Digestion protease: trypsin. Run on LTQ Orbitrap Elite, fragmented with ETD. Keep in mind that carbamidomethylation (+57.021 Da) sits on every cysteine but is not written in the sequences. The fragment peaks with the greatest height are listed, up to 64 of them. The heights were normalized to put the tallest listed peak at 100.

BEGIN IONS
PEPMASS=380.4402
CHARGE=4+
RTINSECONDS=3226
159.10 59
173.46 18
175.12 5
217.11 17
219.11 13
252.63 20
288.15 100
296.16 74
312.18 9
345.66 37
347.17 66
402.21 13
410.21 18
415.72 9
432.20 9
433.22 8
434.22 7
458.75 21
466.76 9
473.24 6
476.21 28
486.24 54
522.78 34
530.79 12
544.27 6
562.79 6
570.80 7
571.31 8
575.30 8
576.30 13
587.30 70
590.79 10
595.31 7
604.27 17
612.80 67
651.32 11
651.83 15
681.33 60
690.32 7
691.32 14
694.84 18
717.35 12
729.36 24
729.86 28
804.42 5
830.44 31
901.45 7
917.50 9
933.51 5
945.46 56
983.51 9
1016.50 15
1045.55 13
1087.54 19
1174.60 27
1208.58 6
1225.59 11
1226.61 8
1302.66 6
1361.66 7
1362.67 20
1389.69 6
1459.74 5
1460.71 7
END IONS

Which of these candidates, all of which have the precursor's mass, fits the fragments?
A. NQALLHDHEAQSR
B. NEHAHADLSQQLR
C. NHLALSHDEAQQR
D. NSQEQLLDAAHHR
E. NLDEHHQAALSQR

Answer: D (NSQEQLLDAAHHR).

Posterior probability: 99%
Peak labels: 159.10 is z1 | 175.12 is y1 | 217.11 is z3^2 | 219.11 is c2 | 252.63 is z4^2 | 288.15 is z5^2 | 296.16 is z2 | 312.18 is y2 | 345.66 is z6^2 | 347.17 is c3 | 402.21 is z7^2 | 433.22 is z3 | 434.22 is z3+H | 458.75 is z8^2 | 476.21 is c4 | 522.78 is z9^2 | 575.30 is z5 | 576.30 is z5+H | 587.30 is z10^2 | 604.27 is c5 | 612.80 is c11^2 | 651.32 is z11^2 | 681.33 is c12^2 | 690.32 is z6 | 691.32 is z6+H | 694.84 is z12^2 | 717.35 is c6 | 830.44 is c7 | 917.50 is z8+H | 945.46 is c8 | 1016.50 is c9 | 1045.55 is z9+H | 1087.54 is c10 | 1174.60 is z10+H | 1302.66 is z11+H | 1361.66 is c12 | 1389.69 is z12+H